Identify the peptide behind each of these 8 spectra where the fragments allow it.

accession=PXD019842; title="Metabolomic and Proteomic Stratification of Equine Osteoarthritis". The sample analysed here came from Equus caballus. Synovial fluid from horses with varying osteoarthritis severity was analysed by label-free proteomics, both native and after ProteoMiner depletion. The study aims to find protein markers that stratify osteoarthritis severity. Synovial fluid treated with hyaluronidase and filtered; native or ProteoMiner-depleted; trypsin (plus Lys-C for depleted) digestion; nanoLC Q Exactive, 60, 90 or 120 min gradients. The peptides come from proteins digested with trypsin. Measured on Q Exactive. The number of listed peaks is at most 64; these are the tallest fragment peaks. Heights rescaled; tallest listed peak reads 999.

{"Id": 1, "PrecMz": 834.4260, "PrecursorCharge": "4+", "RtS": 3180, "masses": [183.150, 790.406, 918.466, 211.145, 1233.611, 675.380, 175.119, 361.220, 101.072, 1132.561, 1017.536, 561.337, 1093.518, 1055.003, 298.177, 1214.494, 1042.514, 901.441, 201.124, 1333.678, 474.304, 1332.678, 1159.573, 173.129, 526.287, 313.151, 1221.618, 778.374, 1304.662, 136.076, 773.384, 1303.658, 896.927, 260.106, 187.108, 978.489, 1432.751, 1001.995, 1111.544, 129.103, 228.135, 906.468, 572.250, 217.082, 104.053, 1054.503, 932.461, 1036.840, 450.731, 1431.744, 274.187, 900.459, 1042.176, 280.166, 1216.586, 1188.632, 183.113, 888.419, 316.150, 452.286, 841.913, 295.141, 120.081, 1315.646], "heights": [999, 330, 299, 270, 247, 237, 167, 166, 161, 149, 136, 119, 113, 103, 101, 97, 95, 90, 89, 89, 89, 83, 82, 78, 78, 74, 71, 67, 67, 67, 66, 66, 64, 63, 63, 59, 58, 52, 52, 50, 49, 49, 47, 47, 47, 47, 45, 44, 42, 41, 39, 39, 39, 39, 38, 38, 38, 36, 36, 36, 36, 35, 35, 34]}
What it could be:
- PISIDYRTEIDKPSQMQVTDVQDNSISVR 99%
Matched intensity: 84%
Interpreted peaks: 183.150 (a2), 790.406 (y7), 918.466 (y8), 211.145 (b2), 1233.611 (y11), 675.380 (y6), 175.119 (y1), 361.220 (y3), 101.072 (Q immonium), 1132.561 (y10), 1017.536 (y9), 561.337 (y5), 298.177 (b3), 1042.514 (y27^3+i), 901.441 (y8-NH3), 201.124 (int(IS)), 1333.678 (y12+i), 474.304 (y4), 1332.678 (y12), 1159.573 (b20^2), 173.129 (int(IS-CO)), 526.287 (b5), 313.151 (int(PSQ)), 1304.662 (b11+i), 136.076 (Y immonium), 773.384 (b20^3), 1303.658 (b11), 260.106 (int(QM)), 187.108 (int(SV)), 1432.751 (b12+i), 1001.995 (b17^2), 228.135 (int(QV)), 572.250 (int(PSQMQ)), 217.082 (int(TD)), 104.053 (M immonium), 450.731 (y8-H2O^2), 1431.744 (b12), 274.187 (y2), 900.459 (y8-H2O), 1042.176 (y27^3), 280.166 (b3-H2O), 1216.586 (y11-NH3), 1188.632 (b10), 183.113 (int(IS-H2O)), 316.150 (int(SID)), 295.141 (int(PSQ-H2O)), 1315.646 (y12-NH3)

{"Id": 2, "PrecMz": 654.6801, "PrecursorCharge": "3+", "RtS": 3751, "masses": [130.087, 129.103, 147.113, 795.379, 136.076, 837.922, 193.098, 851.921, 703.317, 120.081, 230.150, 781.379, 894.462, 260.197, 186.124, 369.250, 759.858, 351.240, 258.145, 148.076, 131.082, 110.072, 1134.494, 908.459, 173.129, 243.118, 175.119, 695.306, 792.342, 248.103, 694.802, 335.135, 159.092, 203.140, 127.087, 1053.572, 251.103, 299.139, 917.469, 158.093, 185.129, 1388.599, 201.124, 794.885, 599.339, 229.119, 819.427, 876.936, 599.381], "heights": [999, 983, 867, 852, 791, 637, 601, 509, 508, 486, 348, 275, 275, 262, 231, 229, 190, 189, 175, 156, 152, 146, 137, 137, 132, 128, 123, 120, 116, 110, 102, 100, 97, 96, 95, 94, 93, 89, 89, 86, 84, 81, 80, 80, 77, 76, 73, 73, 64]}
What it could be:
- [Carbamidomethyl]-YNWRDNLDRDIALLK 70%
- something else 30%
Interpreted peaks: 130.087 (y1-NH3), 129.103 (y1-H2O), 147.113 (y1), 795.379 (b12^2), 136.076 (Y immonium), 193.098 (a1), 851.921 (b13^2), 703.317 (b10^2), 260.197 (y2), 759.858 (b11^2), 1134.494 (b8), 908.459 (b14^2), 695.306 (b10-NH3^2+i), 792.342 (b5), 694.802 (b10-NH3^2), 335.135 (b2), 159.092 (W immonium), 185.129 (int(IA)), 1388.599 (b10-NH3), 201.124 (int(LD-CO)), 229.119 (int(LD))

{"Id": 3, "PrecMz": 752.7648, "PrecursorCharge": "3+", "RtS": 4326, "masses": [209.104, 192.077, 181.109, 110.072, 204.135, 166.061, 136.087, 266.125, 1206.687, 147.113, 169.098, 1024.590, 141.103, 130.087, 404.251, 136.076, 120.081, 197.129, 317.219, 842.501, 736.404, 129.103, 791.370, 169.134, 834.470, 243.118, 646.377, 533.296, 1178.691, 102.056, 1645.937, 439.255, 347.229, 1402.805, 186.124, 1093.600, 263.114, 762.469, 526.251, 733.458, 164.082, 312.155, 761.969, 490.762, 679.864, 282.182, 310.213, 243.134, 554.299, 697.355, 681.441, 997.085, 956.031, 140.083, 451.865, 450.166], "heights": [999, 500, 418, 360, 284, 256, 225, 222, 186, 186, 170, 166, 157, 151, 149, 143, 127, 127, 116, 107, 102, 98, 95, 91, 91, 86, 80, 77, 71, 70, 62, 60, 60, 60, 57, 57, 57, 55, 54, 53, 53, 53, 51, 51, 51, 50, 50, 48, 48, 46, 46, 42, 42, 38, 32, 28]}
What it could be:
- AHPALE[Carbamidomethyl]DLRQGLLPVLESLK 20%
- AHPALED[Carbamidomethyl]LRQGLLPVLESLK 10%
- AHPALEDLRQGLLPVLE[Carbamidomethyl]SLK 5%
- something else 65%
Interpreted peaks for the leading candidate: 209.104 (b2), 181.109 (a2), 110.072 (H immonium), 147.113 (y1), 1024.590 (y18^2), 130.087 (y1-NH3), 736.404 (b13^2), 129.103 (y1-H2O), 791.370 (b7), 834.470 (b15^2), 102.056 (E immonium), 439.255 (int(PVLE)), 347.229 (y3), 733.458 (y13^2), 679.864 (b12^2), 282.182 (int(PAL)), 310.213 (int(LPV))

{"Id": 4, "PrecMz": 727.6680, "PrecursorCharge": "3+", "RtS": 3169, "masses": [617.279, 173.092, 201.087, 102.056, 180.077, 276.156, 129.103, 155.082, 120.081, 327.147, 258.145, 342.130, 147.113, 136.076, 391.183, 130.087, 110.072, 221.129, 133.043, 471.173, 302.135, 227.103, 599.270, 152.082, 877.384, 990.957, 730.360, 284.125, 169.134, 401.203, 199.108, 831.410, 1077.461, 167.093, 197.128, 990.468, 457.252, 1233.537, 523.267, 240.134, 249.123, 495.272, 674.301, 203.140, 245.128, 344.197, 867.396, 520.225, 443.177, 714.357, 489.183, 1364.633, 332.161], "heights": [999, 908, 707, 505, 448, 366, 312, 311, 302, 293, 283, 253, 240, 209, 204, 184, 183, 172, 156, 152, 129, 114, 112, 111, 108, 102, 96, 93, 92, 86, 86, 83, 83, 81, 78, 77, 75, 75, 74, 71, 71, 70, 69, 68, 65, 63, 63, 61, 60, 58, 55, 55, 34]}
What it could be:
- AETFTFH[Carbamidomethyl]ADIC[Carbamidomethyl]TLPEDEK 65%
- AETFTFHAD[Carbamidomethyl]IC[Carbamidomethyl]TLPEDEK 10%
- something else 25%
Interpreted peaks for the leading candidate: 617.279 (y5), 173.092 (a2), 201.087 (b2), 102.056 (E immonium), 276.156 (y2), 129.103 (y1-H2O), 120.081 (F immonium), 258.145 (y2-H2O), 342.130 (int(PED)), 147.113 (y1), 391.183 (y3), 130.087 (y1-NH3), 110.072 (H immonium), 221.129 (int(TF-CO)), 133.043 (C(cam) immonium), 471.173 (int(PEDE)), 302.135 (b3), 227.103 (int(PE)), 599.270 (y5-H2O), 990.957 (y16^2), 730.360 (y6), 284.125 (b3-H2O), 199.108 (int(PE-CO)), 831.410 (y7), 1077.461 (b9), 249.123 (int(TF)), 520.225 (y4)

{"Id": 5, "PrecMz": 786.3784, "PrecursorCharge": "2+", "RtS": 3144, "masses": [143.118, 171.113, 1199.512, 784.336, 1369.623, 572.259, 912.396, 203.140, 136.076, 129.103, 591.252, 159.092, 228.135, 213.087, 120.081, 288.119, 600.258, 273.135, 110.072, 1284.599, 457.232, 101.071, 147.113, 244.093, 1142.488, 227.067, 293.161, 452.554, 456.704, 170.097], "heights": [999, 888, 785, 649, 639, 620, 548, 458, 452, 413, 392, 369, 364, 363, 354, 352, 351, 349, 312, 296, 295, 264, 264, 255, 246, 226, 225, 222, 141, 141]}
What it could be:
- NWRDPDQTEGLGLA 99%
Matched intensity: 76% | Termini: one end was not made by the enzyme
Interpreted peaks: 143.118 (int(GL-CO)), 171.113 (int(GL)), 1199.512 (b10), 784.336 (b6), 1369.623 (b12), 572.259 (b4), 912.396 (b7), 203.140 (y2), 591.252 (b10-H2O^2), 159.092 (W immonium), 228.135 (int(GLG)), 213.087 (int(DP)), 288.119 (int(TEG)), 600.258 (b10^2), 273.135 (a2), 457.232 (b3), 101.071 (Q immonium), 244.093 (int(DQ)), 1142.488 (b9), 456.704 (b7^2)

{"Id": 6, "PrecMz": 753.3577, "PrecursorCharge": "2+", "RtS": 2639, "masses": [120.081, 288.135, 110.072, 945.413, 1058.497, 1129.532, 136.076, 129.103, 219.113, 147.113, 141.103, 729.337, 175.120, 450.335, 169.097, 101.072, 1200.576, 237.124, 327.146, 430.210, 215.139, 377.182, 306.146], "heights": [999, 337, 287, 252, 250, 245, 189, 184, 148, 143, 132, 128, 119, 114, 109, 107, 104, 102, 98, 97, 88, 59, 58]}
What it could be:
- GTFAALSELH[Carbamidomethyl]C[Carbamidomethyl]DK 65%
- GTFAALSELHC[Carbamidomethyl]D[Carbamidomethyl]K 5%
- something else 30%
Interpreted peaks for the leading candidate: 120.081 (F immonium), 288.135 (b3-H2O), 110.072 (H immonium), 945.413 (y7), 1058.497 (y8), 1129.532 (y9), 129.103 (y1-H2O), 219.113 (int(FA)), 147.113 (y1), 729.337 (y5), 1200.576 (y10), 430.210 (b5-H2O), 377.182 (b4), 306.146 (b3)

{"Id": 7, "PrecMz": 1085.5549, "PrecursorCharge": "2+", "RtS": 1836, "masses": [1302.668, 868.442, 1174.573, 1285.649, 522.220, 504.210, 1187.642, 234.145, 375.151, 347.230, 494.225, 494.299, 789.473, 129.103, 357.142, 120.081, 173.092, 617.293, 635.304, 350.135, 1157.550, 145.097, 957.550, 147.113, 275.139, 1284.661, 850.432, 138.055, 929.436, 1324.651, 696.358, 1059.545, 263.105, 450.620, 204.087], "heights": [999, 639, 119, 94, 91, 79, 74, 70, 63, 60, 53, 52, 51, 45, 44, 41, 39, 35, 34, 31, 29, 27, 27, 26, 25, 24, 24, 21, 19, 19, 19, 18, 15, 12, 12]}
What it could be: no confident match

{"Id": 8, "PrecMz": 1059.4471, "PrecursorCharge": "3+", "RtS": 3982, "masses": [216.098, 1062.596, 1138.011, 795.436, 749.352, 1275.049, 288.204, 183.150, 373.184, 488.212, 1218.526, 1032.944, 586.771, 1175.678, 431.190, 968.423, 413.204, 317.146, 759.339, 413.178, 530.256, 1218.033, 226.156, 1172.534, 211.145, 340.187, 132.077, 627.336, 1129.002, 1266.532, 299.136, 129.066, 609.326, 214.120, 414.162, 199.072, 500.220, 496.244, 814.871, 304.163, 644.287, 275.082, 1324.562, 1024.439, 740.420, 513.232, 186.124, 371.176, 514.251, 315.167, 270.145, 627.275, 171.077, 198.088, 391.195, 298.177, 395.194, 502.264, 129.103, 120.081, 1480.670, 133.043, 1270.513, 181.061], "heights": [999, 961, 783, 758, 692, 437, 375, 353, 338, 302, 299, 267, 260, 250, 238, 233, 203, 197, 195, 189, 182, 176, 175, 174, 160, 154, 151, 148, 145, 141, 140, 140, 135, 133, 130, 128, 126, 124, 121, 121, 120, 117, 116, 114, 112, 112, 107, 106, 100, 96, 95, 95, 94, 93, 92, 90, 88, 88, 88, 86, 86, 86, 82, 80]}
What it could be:
- TNTNVNC[Carbamidomethyl]PIEC[Carbamidomethyl]FMPLDVQADRDDS[Phospho]RE 95%
Matched intensity: 64%
Interpreted peaks: 216.098 (b2), 1138.011 (y19-H3PO4^2), 749.352 (y13-H3PO4^2), 1275.049 (y21-H3PO4^2), 183.150 (int(PI-CO)), 373.184 (y3-H3PO4), 488.212 (y4-H3PO4), 1218.526 (y20-H3PO4^2+i), 1032.944 (y17-H3PO4^2), 586.771 (y10-H3PO4^2), 431.190 (b4), 968.423 (y16-H3PO4^2), 317.146 (b3), 759.339 (y6-H3PO4), 413.178 (b4-H2O), 530.256 (b5), 1218.033 (y20-H3PO4^2), 1172.534 (y10-H3PO4), 211.145 (int(PI)), 340.187 (int(PIE)), 299.136 (b3-H2O), 214.120 (int(NV)), 414.162 (b4-NH3), 199.072 (b2-NH3), 500.220 (int(C[Carbamidomethyl]PIE)), 814.871 (y14-H3PO4^2), 304.163 (y2), 644.287 (y11-H3PO4^2), 275.082 (int(NC[Carbamidomethyl])), 513.232 (b5-NH3), 186.124 (int(NV-CO)), 371.176 (int(C[Carbamidomethyl]PI)), 315.167 (int(TNV)), 627.275 (b6-NH3), 198.088 (b2-H2O), 502.264 (a5), 120.081 (F immonium), 133.043 (C(cam) immonium), 1270.513 (y10)